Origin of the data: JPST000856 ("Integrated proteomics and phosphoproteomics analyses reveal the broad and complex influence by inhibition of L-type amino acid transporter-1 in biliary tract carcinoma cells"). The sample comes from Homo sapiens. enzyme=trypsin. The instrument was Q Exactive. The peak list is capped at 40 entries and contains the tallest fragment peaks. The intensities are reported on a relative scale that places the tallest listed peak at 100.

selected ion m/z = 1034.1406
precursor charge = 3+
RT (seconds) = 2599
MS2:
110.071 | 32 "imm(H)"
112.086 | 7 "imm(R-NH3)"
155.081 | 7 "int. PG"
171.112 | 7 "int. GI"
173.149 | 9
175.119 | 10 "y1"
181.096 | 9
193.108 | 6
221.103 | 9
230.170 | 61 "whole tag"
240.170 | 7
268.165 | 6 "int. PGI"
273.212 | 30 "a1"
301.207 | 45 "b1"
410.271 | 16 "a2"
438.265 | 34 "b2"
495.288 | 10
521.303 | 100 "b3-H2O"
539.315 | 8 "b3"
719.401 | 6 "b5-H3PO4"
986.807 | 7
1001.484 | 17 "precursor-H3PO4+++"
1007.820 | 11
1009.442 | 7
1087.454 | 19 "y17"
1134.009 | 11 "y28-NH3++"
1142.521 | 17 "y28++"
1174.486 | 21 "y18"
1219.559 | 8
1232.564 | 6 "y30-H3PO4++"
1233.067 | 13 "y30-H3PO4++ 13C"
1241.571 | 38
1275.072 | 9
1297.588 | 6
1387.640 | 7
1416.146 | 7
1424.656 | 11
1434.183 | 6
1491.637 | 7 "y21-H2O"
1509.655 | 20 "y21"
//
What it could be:
- [+229.1629]-AHTPT[+79.9663]PGIYMGRPTHSGGGGGGGGGGGGGGGGR (85%)
Mods: a TMT 6/10/11-plex tag on the N-terminus and phosphorylation on T5; Chemical formula: C121[13C]4H196N44[15N]O44PS; Error: -1.5 ppm; Share of listed intensity explained: 75%; Taxon: Homo sapiens; Precursor neutral mass: 3099.400 Da